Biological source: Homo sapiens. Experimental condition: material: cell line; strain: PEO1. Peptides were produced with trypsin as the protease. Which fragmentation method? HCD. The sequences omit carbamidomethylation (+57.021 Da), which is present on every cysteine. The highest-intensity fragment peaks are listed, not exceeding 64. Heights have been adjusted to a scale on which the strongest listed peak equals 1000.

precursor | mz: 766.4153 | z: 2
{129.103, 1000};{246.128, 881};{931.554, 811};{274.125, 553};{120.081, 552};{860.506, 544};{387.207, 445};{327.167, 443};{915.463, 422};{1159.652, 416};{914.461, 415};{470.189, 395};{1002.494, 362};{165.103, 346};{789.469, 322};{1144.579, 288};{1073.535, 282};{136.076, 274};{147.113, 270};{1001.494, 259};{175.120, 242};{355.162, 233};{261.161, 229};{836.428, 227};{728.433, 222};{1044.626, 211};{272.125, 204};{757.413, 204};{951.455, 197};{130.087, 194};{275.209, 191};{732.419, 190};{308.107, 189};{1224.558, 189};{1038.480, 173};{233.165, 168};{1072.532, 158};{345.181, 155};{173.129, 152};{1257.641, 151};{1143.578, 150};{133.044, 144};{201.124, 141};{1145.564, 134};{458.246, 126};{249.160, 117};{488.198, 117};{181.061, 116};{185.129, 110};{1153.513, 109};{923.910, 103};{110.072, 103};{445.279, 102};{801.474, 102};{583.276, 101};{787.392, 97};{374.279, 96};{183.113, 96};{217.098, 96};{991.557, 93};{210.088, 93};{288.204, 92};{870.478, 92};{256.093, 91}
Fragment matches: y1 +K = 147.11, y2 +K = 275.21, y3 +V = 374.28, y7 = 789.47, y8 +A = 860.51, y10 +IA = 1044.63, y11 +D = 1159.65, b5 = 488.20, y1-H2O = 129.10, y1-NH3 = 130.09, b3-H2O = 256.09, b4-H2O = 355.16, b5-H2O = 470.19, b6-H2O = 583.28, parent-H2O²⁺ = 757.41, int GVD = 272.13, int NMLV = 458.25
Likeliest peptide: ESGVDIAAGNMLVKK, 0.99
Modified residues: none
Intensity explained: 30%
Protein: Trifunctional purine biosynthetic protein adenosine-3 (GART, P22102)
Organism: Homo sapiens
Neutral mass: 1530.816 Da
Residues whose order the peaks leave open: E1-V4, I6-A7, G9-L12